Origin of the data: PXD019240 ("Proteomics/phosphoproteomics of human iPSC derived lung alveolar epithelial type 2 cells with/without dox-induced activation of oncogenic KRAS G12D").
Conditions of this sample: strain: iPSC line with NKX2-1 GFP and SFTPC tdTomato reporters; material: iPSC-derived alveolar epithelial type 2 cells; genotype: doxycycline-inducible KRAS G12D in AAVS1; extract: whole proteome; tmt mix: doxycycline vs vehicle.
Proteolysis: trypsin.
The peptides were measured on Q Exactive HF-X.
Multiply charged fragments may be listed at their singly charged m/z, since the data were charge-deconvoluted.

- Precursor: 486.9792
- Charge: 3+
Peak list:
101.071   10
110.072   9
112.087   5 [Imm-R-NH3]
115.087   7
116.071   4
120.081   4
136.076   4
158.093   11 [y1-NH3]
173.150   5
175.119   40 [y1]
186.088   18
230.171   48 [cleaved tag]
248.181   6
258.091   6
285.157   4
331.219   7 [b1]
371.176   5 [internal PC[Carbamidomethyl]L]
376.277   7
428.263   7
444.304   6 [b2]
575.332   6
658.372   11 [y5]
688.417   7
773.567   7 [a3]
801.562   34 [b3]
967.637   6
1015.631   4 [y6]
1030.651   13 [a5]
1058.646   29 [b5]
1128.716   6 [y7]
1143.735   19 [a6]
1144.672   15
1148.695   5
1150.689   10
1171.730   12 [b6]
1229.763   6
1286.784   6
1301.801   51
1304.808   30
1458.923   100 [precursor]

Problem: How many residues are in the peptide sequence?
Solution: Residue count: 8.

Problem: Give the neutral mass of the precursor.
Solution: 1457.916 Da, the result of (m/z minus 1.00728) times 3.

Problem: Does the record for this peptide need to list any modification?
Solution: Yes. Modification(s): a TMT 6/10/11-plex tag on the N-terminus, a TMT 6/10/11-plex tag on K3 and carbamidomethylation on C5.

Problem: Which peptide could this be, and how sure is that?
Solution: [TMT6plex]-TLK[TMT6plex]PC[Carbamidomethyl]LLR (confidence 99%)

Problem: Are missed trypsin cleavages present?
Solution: No missed cleavages.